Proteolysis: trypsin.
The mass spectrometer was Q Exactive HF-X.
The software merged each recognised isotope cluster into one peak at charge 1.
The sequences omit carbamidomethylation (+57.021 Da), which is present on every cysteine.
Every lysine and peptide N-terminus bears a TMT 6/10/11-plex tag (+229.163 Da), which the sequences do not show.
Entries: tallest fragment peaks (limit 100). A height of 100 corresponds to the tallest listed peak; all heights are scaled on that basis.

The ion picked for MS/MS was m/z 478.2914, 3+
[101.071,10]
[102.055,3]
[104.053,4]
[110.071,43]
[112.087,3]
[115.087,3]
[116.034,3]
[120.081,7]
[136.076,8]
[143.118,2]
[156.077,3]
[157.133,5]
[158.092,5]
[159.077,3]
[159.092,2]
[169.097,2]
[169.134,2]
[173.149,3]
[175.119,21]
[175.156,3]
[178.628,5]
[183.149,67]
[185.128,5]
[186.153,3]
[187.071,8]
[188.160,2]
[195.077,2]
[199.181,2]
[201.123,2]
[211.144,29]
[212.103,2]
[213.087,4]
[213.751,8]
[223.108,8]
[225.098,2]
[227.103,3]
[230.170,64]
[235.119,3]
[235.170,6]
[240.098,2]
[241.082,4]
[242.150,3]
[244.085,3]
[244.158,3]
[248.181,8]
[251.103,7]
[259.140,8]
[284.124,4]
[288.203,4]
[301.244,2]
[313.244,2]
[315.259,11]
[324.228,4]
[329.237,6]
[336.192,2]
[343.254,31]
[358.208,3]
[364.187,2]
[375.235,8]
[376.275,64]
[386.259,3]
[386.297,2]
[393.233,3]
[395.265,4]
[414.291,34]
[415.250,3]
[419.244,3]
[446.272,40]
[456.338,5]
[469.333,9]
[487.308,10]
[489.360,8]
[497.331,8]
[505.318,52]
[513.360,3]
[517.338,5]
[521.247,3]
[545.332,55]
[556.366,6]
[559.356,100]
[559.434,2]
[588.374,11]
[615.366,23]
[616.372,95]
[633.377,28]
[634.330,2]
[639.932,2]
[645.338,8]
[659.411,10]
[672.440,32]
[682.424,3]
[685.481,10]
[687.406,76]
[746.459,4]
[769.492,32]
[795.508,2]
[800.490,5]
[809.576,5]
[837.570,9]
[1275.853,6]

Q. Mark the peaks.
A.
376.275 → y_1 +K
505.318 → y_2 +E
633.377 → y_3 +Q
746.459 → y_4 +L
343.254 → b_1 +L
414.291 → b_2 +A
545.332 → b_3 +M
616.372 → b_4 +A
687.406 → b_5 +A
800.490 → b_6 +L
487.308 → y_2-H2O
244.158 → y_2-H2O++
615.366 → y_3-H2O
315.259 → a_1
386.297 → a_2
517.338 → a_3
588.374 → a_4
659.411 → a_5
101.071 → Q immonium
102.055 → E immonium
104.053 → M immonium
230.170 → tag ion

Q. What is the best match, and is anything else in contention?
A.
* LAMAALQEK, 99%

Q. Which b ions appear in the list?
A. b1, b2, b3, b4, b5 and b6.

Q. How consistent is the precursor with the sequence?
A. The computed m/z is 478.2914; the error is therefore -0.1 ppm.

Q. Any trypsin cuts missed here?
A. No, none.